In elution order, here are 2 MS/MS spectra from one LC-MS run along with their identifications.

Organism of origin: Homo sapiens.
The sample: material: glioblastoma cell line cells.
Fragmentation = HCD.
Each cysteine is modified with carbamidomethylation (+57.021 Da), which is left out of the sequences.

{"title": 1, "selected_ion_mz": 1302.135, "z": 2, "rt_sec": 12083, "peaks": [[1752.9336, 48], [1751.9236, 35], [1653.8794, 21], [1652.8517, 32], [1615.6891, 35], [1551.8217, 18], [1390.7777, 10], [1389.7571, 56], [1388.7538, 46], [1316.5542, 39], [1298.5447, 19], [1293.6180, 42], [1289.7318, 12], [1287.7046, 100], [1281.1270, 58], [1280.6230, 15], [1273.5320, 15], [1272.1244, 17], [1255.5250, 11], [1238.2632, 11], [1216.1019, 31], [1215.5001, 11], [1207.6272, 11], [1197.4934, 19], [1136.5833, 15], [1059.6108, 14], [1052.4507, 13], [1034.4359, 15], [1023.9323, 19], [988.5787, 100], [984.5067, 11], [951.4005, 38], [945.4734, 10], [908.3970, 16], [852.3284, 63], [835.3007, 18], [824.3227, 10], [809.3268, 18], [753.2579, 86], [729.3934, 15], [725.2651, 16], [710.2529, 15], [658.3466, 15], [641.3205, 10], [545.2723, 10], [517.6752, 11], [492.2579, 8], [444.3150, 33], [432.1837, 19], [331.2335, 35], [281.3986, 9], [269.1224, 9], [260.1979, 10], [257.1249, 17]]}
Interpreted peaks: 260.1979 -> y2 | 331.2335 -> y3 | 444.3150 -> y4 | 988.5787 -> y9 | 1059.6108 -> y10 | 1287.7046 -> y12 | 1388.7538 -> y13 | 1551.8217 -> y14 | 1652.8517 -> y15 | 1751.9236 -> y16 | 1216.1019 -> y22++ | 753.2579 -> b6 | 852.3284 -> b7 | 951.4005 -> b8 | 1052.4507 -> b9 | 1215.5001 -> b10 | 1316.5542 -> b11 | 1615.6891 -> b14 | 1023.9323 -> b18++ | 1034.4359 -> b9-H2O | 1197.4934 -> b10-H2O | 1298.5447 -> b11-H2O | 725.2651 -> a6 | 1293.6180 -> precursor-NH3++ | 269.1224 -> int(PGN) | 432.1837 -> int(PGNY) | 545.2723 -> int(PGNYL) | 1389.7571 -> y13 isotope | 1752.9336 -> y16 isotope
Call: [Carbamyl]-ECPEGHVVTYTPMAPGNYLIAIK, probability 0.99
Protein match: Filamin-C (FLNC, Q14315)

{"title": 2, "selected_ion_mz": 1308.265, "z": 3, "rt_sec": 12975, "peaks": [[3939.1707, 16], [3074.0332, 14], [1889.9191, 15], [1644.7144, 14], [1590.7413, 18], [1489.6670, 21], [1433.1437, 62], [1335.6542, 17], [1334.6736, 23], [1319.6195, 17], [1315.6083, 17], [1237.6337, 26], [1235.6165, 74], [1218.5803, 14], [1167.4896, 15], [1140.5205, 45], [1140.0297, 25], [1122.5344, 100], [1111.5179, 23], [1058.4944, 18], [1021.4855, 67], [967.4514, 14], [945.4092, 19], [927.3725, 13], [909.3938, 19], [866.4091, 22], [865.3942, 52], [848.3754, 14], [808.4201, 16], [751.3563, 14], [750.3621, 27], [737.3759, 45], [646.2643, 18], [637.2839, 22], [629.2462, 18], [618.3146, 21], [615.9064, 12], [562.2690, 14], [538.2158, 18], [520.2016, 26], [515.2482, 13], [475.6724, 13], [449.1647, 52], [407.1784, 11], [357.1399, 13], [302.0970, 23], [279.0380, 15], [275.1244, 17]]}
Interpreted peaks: 407.1784 -> y3 | 538.2158 -> y4 | 637.2839 -> y5 | 750.3621 -> y6 | 865.3942 -> y7 | 1021.4855 -> y9 | 1122.5344 -> y10 | 1235.6165 -> y11 | 618.3146 -> y11++ | 1334.6736 -> y12 | 1111.5179 -> y21++ | 1140.0297 -> y22++ | 1433.1437 -> y29++ | 1489.6670 -> y30++ | 515.2482 -> b5 | 945.4092 -> b9 | 1058.4944 -> b10 | 1644.7144 -> b17 | 275.1244 -> y2-H2O | 848.3754 -> y7-NH3 | 1218.5803 -> y11-NH3
Call: TEGNIDDSLIGGNASAEGPEGEGTESTVITGVDIVMNHH, probability 0.90
Protein match: Translationally-controlled tumor protein (TPT1, P13693)